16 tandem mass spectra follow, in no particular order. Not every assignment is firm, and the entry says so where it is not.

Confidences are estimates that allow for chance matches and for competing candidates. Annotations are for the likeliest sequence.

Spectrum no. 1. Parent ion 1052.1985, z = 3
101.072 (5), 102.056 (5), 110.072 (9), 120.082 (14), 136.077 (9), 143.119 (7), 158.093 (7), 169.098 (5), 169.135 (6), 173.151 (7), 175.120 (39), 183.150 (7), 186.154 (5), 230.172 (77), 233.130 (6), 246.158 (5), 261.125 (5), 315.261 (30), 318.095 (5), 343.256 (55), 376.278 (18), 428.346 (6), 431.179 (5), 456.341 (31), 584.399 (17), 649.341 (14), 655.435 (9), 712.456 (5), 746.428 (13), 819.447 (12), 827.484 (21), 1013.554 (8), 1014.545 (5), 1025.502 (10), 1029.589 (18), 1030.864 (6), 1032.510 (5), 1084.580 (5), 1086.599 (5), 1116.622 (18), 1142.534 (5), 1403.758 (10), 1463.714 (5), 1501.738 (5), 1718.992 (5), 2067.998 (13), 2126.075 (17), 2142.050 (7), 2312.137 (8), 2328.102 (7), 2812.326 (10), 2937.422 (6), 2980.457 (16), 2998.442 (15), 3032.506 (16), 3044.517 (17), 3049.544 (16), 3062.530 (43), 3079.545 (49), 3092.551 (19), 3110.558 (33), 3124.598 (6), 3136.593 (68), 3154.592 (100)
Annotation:
175.120	y1
246.158	y2
649.341	y7
819.447	y9
1029.589	y11
1116.622	y12
1403.758	y15
2142.050	y23
2328.102	y25
2812.326	y30
343.256	b1
456.341	b2
584.399	b3
655.435	b4
712.456	b5
827.484	b6
1013.554	b8
1084.580	b9
2980.457	b30
158.093	y1-NH3
315.261	a1
428.346	a2
3154.592	precursor
101.072	imm. Q
120.082	imm. F
230.172	tag ion
Proposed sequence: [+229.1629]-LIQAGDADAMLAGGAESTVSPLGIGGFAAAR with a potassium ion in place of a proton (+37.956 Da) (unlocalised)
Confidence in the match: fairly confident

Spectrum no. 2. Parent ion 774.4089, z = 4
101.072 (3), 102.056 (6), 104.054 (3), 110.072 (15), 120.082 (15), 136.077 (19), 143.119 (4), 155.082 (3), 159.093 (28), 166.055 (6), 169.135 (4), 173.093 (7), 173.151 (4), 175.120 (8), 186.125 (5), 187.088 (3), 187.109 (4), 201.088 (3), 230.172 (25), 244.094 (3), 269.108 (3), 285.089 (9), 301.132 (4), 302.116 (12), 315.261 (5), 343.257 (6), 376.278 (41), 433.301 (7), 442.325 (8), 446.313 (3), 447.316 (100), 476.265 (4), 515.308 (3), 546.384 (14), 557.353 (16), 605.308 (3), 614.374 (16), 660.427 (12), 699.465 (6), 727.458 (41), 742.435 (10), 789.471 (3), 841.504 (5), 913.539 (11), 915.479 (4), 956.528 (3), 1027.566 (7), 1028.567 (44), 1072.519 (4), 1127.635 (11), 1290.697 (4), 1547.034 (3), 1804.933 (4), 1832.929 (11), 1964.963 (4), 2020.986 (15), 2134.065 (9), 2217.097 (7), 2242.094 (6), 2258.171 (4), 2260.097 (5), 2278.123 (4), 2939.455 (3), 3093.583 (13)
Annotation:
376.278	y1
447.316	y2
546.384	y3
660.427	y4
789.471	y5
1804.933	y14
343.257	b1
442.325	b2
557.353	b3
614.374	b4
727.458	b5
913.539	b6
1028.567	b7
1127.635	b8
1290.697	b9
1832.929	b13
2020.986	b15
2134.065	b16
2217.097	b17-H2O
315.261	a1
699.465	a5
155.082	int TA-H2O
173.093	int TA
201.088	int AE
244.094	int EN
269.108	int HM
301.132	int YH
302.116	int WD
101.072	imm. Q
102.056	imm. E
104.054	imm. M
110.072	imm. H
136.077	imm. Y
159.093	imm. W
230.172	tag ion
Proposed sequence: [+229.1629]-IVDGLWDVYNQYHMGITAENVAK[+229.1629]
Confidence in the match: tentative
Alternative assignments: [+229.1629]-LVDGLWDVYNQYHMGITAENVAK[+229.1629] (tentative)

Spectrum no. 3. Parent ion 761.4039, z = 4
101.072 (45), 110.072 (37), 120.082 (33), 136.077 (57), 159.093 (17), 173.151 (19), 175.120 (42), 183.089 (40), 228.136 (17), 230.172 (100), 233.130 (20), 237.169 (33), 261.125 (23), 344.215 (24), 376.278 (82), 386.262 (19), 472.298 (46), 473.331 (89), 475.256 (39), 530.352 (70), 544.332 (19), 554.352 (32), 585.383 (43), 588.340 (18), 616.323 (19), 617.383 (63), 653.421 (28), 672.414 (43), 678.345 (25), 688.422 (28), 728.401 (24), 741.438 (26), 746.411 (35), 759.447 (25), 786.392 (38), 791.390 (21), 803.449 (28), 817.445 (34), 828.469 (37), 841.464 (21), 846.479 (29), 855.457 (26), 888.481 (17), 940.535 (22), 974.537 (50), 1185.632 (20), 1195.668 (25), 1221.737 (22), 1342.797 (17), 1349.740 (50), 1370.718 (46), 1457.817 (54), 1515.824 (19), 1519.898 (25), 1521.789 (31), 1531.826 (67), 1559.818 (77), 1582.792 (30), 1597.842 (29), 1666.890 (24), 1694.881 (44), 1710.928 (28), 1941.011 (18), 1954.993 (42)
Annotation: none
Proposed sequence: unknown

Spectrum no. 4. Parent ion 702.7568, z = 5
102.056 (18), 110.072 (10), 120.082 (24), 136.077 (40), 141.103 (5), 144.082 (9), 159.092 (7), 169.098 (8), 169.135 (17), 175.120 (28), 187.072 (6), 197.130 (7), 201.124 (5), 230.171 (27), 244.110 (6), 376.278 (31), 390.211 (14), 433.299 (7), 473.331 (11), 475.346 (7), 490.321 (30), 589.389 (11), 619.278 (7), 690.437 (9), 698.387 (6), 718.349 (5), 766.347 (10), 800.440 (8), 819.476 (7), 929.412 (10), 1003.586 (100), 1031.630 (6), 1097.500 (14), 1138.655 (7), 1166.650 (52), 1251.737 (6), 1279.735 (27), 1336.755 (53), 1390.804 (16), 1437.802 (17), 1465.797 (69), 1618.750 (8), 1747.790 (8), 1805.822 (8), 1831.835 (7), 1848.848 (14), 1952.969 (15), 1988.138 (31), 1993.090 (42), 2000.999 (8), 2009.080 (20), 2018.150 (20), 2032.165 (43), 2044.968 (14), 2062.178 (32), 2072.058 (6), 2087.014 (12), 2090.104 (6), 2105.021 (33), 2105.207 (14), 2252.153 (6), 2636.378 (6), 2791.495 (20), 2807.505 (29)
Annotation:
175.120	y1
390.211	y3
619.278	y5
766.347	y6
929.412	y7
1097.500	y9
1747.790	y15
1848.848	y16
2044.968	y18
1003.586	b5
1166.650	b6
1279.735	b7
1336.755	b8
1465.797	b9
2000.999	b14
1831.835	y16-NH3
1138.655	a6
1251.737	a7
1437.802	a9
141.103	int PA-CO
169.098	int PA
169.135	int PV-CO
187.072	int GE
197.130	int PV
201.124	int VT
102.056	imm. E
120.082	imm. F
136.077	imm. Y
230.171	tag ion
Proposed sequence: [+229.1629]-K[+229.1629]TAEDYLGEPVTEAVITVPAYFNDSQR with a calcium ion in place of two protons (+37.947 Da) (unlocalised)
Confidence in the match: fairly confident

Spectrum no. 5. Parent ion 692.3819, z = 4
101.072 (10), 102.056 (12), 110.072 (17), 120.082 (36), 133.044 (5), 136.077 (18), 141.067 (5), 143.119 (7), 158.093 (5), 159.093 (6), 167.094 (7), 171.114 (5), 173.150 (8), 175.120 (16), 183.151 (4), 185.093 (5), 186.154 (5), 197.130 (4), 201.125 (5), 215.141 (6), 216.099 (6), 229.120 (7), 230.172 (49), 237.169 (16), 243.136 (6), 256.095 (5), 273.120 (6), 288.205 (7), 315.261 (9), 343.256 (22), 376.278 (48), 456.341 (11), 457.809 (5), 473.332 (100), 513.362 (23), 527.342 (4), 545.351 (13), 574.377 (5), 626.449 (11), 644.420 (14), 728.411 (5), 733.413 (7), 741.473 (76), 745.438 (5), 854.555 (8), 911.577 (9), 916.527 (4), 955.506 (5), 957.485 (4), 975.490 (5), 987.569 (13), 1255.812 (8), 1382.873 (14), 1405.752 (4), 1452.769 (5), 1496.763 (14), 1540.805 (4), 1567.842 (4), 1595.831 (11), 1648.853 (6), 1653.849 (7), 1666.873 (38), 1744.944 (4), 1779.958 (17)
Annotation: none
Proposed sequence: unidentified

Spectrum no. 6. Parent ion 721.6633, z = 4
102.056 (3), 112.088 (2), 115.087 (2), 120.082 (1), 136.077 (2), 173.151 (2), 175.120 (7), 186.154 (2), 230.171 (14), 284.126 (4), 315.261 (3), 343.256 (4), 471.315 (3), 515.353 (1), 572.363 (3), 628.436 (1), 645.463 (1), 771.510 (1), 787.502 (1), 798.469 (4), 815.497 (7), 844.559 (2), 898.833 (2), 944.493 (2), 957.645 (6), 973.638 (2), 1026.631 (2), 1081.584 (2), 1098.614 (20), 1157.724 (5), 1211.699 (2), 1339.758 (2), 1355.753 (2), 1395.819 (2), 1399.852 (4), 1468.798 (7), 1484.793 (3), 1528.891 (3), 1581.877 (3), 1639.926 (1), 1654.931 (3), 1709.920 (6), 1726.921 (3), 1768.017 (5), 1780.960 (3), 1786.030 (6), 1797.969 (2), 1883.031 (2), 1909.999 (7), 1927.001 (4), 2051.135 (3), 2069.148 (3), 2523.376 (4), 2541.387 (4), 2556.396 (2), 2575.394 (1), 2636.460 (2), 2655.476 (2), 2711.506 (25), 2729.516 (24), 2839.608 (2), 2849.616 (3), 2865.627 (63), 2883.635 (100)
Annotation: none
Proposed sequence: unidentified

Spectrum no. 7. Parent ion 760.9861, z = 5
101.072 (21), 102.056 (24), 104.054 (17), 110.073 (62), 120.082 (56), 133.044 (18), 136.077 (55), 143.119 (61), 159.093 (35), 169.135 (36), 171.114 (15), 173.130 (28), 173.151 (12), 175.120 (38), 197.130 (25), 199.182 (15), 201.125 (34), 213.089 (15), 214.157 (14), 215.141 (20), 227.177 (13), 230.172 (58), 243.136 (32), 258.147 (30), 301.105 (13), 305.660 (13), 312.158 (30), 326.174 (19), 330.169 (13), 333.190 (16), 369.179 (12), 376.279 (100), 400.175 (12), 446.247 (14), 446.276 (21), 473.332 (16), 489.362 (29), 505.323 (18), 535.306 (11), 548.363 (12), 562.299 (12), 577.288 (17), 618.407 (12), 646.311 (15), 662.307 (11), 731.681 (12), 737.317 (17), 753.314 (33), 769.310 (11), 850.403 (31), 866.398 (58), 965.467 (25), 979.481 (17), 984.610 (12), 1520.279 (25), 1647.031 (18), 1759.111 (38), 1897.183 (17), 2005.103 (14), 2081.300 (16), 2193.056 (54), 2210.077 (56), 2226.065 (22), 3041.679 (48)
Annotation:
175.120	y1
333.190	y3
446.276	y4
2210.077	y20
446.247	b2
753.314	b4
866.398	b5
979.481	b6
2193.056	y20-NH3
258.147	int SLG
312.158	int LES-H2O
330.169	int LES
101.072	imm. Q
102.056	imm. E
104.054	imm. M
110.073	imm. H
133.044	imm. C(cam)
230.172	tag ion
Proposed sequence: [+229.1629]-SEM[+15.9949]C[+57.0215]LILESLGIP[+15.9949]VEVHHHEVAGQGQNEIGTR
Confidence in the match: doubtful
Alternative assignments: [+229.1629]-SEM[+15.9949]C[+57.0215]LILESLGIPVEVHH[+15.9949]HEVAGQGQNEIGTR (doubtful); [+229.1629]-SEM[+15.9949]C[+57.0215]LILESLGIPVEVHHH[+15.9949]EVAGQGQNEIGTR (doubtful); [+229.1629]-SEM[+15.9949]C[+57.0215]LILESLGIPVEVH[+15.9949]HHEVAGQGQNEIGTR (doubtful)

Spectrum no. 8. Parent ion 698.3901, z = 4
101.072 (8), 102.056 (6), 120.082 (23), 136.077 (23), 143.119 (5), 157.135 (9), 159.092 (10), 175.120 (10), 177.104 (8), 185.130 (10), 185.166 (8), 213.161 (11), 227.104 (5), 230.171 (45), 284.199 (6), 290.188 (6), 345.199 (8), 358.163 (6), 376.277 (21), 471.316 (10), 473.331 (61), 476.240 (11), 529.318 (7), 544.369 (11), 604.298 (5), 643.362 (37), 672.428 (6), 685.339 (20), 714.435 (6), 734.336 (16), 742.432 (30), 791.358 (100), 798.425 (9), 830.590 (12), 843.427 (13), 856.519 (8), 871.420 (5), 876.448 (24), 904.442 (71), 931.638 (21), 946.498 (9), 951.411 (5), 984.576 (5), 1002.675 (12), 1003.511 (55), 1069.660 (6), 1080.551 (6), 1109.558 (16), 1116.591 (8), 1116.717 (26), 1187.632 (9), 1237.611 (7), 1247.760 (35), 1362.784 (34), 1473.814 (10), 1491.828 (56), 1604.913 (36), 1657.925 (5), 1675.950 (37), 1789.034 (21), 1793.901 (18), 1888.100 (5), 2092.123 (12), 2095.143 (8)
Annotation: none
Proposed sequence: unidentified

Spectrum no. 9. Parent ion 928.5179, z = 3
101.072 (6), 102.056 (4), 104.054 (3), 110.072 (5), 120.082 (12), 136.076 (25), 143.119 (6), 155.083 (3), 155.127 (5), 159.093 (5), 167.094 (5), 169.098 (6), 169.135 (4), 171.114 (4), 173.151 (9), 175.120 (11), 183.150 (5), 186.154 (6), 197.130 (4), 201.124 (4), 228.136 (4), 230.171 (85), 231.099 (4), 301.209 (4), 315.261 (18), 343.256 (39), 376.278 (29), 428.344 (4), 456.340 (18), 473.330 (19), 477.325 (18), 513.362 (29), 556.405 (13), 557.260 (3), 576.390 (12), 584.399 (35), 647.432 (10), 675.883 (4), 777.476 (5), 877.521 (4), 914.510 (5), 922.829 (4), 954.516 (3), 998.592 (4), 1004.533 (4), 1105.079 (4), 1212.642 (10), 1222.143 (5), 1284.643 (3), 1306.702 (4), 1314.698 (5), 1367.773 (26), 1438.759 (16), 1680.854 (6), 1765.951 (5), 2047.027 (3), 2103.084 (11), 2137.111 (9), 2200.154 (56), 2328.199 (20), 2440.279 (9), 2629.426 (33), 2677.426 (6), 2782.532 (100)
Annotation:
376.278	y1
477.325	y2
576.390	y3
647.432	y4
877.521	y6
2103.084	y18
2200.154	y19
2328.199	y21
343.256	b1
456.340	b2
513.362	b3
584.399	b4
998.592	b8
1438.759	b12
1680.854	b15
2137.111	b19
1212.642	y22-NH3(2+)
315.261	a1
428.344	a2
556.405	a4
143.119	int IG-CO
155.083	int PG
169.098	int AP
171.114	int IG
201.124	int VT
228.136	int GGL
231.099	int TE
101.072	imm. Q
102.056	imm. E
120.082	imm. F
136.076	imm. Y
230.171	tag ion
Proposed sequence: [+229.1629]-LIGAPPGYVGFDQGGLLTEAVTK[+229.1629] + a sodium ion in place of a proton (+21.982 Da) (site open)
Confidence in the match: fairly confident

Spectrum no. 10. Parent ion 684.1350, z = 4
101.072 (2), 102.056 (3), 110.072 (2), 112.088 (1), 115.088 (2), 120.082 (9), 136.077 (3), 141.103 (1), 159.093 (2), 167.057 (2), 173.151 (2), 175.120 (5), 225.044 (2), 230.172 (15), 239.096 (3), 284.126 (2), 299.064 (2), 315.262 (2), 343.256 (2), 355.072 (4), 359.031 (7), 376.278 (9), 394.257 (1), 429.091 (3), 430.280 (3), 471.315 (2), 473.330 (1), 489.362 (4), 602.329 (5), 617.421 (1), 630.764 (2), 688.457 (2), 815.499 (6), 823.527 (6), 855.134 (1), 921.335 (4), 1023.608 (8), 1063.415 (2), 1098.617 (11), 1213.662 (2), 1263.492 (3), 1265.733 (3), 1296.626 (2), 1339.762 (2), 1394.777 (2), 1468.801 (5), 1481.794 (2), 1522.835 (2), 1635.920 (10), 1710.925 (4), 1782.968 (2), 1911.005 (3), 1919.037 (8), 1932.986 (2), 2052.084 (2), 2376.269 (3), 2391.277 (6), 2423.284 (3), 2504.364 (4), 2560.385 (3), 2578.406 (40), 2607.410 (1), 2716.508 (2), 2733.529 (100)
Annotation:
376.278	y1
489.362	y2
617.421	y3
688.457	y4
1023.608	y7
1265.733	y9
1394.777	y10
1522.835	y11
1635.920	y12
1919.037	y15
2391.277	y20
343.256	b1
471.315	b3
815.499	b6
1098.617	b9
1339.762	b11
1468.801	b12
1710.925	b14
1932.986	b16
315.262	a1
2733.529	precursor
284.126	int PAD
101.072	imm. Q
102.056	imm. E
112.088	imm. R-NH3
230.172	tag ion
Proposed sequence: [+229.1629]-IGATSRPADIQELEAEIAQLK[+229.1629], carrying a sodium ion in place of a proton (+21.982 Da) at an undetermined site
Confidence in the match: fairly confident

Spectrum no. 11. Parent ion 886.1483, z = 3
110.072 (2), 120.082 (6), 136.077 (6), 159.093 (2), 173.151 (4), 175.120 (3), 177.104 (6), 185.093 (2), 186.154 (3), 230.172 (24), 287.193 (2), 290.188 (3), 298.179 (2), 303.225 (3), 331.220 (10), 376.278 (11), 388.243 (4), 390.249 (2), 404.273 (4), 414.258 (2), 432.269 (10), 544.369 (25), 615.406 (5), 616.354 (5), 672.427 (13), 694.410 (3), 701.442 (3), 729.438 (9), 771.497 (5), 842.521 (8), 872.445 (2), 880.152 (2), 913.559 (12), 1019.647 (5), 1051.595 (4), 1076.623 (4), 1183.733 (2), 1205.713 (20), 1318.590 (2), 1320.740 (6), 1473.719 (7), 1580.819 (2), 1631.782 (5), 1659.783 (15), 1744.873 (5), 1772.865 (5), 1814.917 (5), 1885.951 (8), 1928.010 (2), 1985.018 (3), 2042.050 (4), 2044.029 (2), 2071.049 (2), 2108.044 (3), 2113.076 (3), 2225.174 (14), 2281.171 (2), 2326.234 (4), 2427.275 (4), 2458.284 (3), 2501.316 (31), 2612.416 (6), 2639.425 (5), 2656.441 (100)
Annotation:
376.278	y1
544.369	y3
615.406	y4
672.427	y5
771.497	y6
1205.713	y10
1320.740	y11
1580.819	y13
872.445	y14(2+)
1814.917	y15
1928.010	y16
2225.174	y19
2326.234	y20
331.220	b1
432.269	b2
616.354	b4
729.438	b5
842.521	b6
913.559	b7
1076.623	b8
1659.783	b13
1772.865	b14
1885.951	b15
1985.018	b16
2042.050	b17
2113.076	b18
2281.171	b20
414.258	b2-H2O
303.225	a1
404.273	a2
701.442	a5
1631.782	a13
1744.873	a14
880.152	precursor-H2O(3+)
2656.441	precursor
185.093	int PS
298.179	int PSI
136.077	imm. Y
230.172	tag ion
Proposed sequence: [+229.1629]-TTPSIIAYMEDGEILVGAPAK[+229.1629] with a sodium ion in place of a proton (+21.982 Da); the site is not settled
Confidence in the match: fairly confident

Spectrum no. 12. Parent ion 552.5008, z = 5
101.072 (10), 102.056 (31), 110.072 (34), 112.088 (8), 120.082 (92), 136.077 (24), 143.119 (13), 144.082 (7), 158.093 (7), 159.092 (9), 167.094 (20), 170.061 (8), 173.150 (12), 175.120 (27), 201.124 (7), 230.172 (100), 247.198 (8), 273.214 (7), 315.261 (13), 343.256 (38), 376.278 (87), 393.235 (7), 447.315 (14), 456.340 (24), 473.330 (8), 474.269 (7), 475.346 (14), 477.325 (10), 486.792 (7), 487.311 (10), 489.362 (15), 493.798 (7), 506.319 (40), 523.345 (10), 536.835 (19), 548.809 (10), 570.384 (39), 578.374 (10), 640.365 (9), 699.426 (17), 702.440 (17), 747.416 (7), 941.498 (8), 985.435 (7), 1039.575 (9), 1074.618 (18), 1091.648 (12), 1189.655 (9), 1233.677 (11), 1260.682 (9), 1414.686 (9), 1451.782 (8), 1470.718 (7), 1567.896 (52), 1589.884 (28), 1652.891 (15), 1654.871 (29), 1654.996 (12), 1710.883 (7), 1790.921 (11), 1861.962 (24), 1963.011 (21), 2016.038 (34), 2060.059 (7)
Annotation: none
Proposed sequence: no peptide assigned

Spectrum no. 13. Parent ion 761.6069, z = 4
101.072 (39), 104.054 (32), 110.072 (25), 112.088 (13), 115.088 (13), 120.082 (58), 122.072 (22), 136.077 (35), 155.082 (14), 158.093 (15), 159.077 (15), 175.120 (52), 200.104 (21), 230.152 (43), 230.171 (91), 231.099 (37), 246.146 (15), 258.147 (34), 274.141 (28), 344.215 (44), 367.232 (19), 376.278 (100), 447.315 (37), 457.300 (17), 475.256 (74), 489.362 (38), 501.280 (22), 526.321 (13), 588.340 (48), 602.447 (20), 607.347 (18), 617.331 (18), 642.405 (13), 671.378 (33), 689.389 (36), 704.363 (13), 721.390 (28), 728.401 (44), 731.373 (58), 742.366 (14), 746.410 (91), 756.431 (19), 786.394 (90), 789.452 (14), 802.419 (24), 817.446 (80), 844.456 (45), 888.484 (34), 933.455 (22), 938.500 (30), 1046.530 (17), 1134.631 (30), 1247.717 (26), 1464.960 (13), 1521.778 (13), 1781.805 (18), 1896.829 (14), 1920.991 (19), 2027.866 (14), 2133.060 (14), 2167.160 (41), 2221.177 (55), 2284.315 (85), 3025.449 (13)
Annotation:
175.120	y1
501.280	y4
786.394	y7
1781.805	y17
1896.829	y18
2027.866	y19
344.215	b1
475.256	b2
588.340	b3
689.389	b4
746.410	b5
817.446	b6
888.484	b7
158.093	y1-NH3
671.378	b4-H2O
728.401	b5-H2O
789.452	a6
200.104	int GAA
101.072	imm. Q
104.054	imm. M
112.088	imm. R-NH3
230.171	tag ion
Proposed sequence: [+229.1629]-NMITGAAQMDGAILVC[+57.0215]SAADGPMPQTR plus a potassium ion in place of a proton (+37.956 Da), site not determined
Confidence in the match: fairly confident

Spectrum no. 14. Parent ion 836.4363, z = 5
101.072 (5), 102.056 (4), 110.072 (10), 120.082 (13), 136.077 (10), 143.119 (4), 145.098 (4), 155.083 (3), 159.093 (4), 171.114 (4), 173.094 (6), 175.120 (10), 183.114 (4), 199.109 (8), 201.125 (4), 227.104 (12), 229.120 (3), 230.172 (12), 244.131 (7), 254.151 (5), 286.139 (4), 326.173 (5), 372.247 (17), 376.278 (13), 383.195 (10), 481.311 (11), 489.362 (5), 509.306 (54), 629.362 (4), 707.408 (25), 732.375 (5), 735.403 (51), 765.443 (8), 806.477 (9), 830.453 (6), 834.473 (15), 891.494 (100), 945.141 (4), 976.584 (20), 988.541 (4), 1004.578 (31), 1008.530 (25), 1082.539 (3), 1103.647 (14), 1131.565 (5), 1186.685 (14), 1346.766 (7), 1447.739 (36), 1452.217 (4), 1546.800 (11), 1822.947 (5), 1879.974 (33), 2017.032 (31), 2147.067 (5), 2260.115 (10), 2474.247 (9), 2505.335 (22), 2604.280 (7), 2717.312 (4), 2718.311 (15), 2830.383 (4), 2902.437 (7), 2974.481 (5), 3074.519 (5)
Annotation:
175.120	y1
765.443	y6
1008.530	y9
1447.739	y14
1546.800	y15
830.453	y16(2+)
1822.947	y17
1879.974	y18
2017.032	y19
2260.115	y21
2474.247	y23
2718.311	y25
2902.437	y27
3074.519	y29
372.247	b2
509.306	b3
735.403	b5
834.473	b6
891.494	b7
1004.578	b8
1103.647	b9
1346.766	b12
1186.685	b10-H2O
629.362	b11-H2O(2+)
481.311	a3
707.408	a5
806.477	a6
976.584	a8
143.119	int GI-CO
145.098	int TA-CO
155.083	int PG
171.114	int GI
173.094	int TA
183.114	int VT-H2O
199.109	int PE-CO
201.125	int VT
227.104	int PE
229.120	int EV
244.131	int TAA
254.151	int VPG
286.139	int EVG
326.173	int PEV
383.195	int PEVG
102.056	imm. E
110.072	imm. H
136.077	imm. Y
230.172	tag ion
Proposed sequence: [+229.1629]-AAHPEVGIVTAAIDETLNEHGYIVPGLGDAGDRLYGTR via the M+1 peak
Confidence in the match: confident
Elemental formula: C181[13C]4H291N50[15N]O59
Theoretical neutral mass: 4176.1443 Da

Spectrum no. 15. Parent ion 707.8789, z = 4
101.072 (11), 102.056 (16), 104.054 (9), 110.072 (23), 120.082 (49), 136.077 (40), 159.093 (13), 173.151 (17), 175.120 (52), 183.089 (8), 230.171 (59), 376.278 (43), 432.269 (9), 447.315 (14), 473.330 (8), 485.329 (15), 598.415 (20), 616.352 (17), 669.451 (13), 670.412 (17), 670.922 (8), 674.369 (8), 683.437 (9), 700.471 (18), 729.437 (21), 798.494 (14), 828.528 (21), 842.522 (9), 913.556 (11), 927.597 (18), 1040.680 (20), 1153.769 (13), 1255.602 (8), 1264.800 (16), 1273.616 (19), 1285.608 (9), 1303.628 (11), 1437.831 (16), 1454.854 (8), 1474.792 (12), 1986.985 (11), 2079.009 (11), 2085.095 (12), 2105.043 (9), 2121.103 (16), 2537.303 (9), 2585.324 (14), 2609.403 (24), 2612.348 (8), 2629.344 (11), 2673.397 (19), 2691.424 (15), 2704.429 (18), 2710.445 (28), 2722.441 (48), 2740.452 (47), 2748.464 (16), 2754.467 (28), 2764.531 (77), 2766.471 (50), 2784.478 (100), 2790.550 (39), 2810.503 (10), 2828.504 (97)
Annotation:
175.120	y1
700.471	y4
828.528	y6
927.597	y7
1040.680	y8
1153.769	y9
670.412	y11(2+)
1454.854	y12
1986.985	y16
432.269	b2
616.352	b4
729.437	b5
842.522	b6
913.556	b7
683.437	y4-NH3
1264.800	y10-H2O
1437.831	y12-NH3
2828.504	precursor
102.056	imm. E
104.054	imm. M
136.077	imm. Y
230.171	tag ion
Proposed sequence: [+229.1629]-TTPSIIAYMEDGEILVGAPAK[+229.1629]R with a calcium ion in place of two protons (+37.947 Da) (unlocalised)
Confidence in the match: fairly confident

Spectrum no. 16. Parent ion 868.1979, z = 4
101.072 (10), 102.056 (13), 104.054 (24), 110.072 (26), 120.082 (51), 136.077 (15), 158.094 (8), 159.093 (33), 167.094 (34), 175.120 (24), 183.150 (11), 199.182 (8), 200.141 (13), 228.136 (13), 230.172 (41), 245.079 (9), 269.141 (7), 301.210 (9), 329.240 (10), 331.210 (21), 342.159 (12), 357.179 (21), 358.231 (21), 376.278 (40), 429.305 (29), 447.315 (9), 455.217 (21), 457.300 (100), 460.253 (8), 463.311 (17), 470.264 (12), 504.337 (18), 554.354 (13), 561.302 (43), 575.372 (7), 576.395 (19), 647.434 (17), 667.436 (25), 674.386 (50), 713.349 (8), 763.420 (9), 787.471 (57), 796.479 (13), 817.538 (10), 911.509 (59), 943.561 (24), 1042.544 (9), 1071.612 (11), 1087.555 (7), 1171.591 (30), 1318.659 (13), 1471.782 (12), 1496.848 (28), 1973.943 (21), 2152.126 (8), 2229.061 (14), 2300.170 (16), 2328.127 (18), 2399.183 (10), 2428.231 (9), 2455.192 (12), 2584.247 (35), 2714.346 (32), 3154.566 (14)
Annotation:
175.120	y1
331.210	y3
460.253	y4
561.302	y5
674.386	y6
787.471	y7
943.561	y9
1071.612	y11
1496.848	y16
2152.126	y20
2428.231	y22
301.210	b1
358.231	b2
457.300	b3
554.354	b4
667.436	b5
796.479	b6
911.509	b7
1042.544	b8
1171.591	b9
1318.659	b10
1973.943	b14
2229.061	b17
2328.127	b18
2399.183	b19
2584.247	b22
158.094	y1-NH3
429.305	a3
228.136	int GVA
245.079	int ED
342.159	int FH[+57.0215]
455.217	int PLED
101.072	imm. Q
102.056	imm. E
104.054	imm. M
110.072	imm. H
120.082	imm. F
159.093	imm. W
230.172	tag ion
Proposed sequence: [+229.1629]-AGVPLEDMEFWQFH[+57.0215]PTGVAGAGVLITEGVR
Confidence in the match: leaning

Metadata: The specimen is from Cupriavidus necator H16. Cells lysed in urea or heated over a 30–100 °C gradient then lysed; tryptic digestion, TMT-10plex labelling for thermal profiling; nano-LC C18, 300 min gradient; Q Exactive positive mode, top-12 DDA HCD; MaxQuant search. Digestion was done with trypsin. Spectra from Q Exactive. Where isotope peaks gave a fragment's charge, it was converted to its singly charged m/z.